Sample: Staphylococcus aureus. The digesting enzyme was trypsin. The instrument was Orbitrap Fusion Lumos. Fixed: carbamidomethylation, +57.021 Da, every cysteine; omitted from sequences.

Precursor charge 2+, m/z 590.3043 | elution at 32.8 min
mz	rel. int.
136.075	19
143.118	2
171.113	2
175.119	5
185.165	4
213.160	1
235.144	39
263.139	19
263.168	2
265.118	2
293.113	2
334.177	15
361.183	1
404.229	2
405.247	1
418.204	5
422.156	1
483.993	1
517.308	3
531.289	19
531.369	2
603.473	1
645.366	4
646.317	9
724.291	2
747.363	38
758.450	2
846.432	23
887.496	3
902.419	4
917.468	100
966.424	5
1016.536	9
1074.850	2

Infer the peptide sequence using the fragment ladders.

The precursor appears at m/z 590.3043 with charge 2+; its neutral mass is 1178.594 Da.

Reading from the C-terminal end, the y series starts at water plus a proton (19.018):
y1 175.119: +156.101 = R
y(n) 361.183: +186.064 = a gap, perhaps W, or A + D, or E + G
y(n) 418.204: +57.021 = G
y(n) 531.289: +113.085 = L/I
y(n) 646.317: +115.028 = D
y(n) 747.363: +101.046 = T
y(n) 846.432: +99.069 = V
y(n) 917.468: +71.036 = A
y(n) 1016.536: +99.068 = V
MH+ exceeds the last y ion by 163.07, corresponding to Y

b-ion series, N-terminus onward, starting at 1.007 (a proton):
b2 263.139: +262.132 = a gap, perhaps V + Y
b3 334.177: +71.038 = A

So far the sequence reads YVAVTDLG[gap 186.064]R, with masses in place of the unread parts. Read L as L or I.

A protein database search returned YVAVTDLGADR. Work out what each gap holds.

AD accounts for the 186.064 gap (calc. 186.064).
The whole peptide comes to 1178.593 Da, against 1178.594 measured.

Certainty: almost certain, 99%
Labelled peaks: imm Y (136.08) | int VA-CO (143.12) | int VA (171.11) | y1 (175.12) | a2 (235.14) | b2 (263.14) | b3 (334.18) | y3 (361.18) | y4 (418.20) | y5 (531.29) | y6 (646.32) | y7 (747.36) | y8 (846.43) | y9 (917.47) | y10 (1016.54)
Probably mixed in: YEELQITAGR, 2+, precursor 590.30. Ions: b2 (293.11) | b3 (422.16) | y5 (517.31) | y6 (645.37) | y7 (758.45) | y8 (887.50)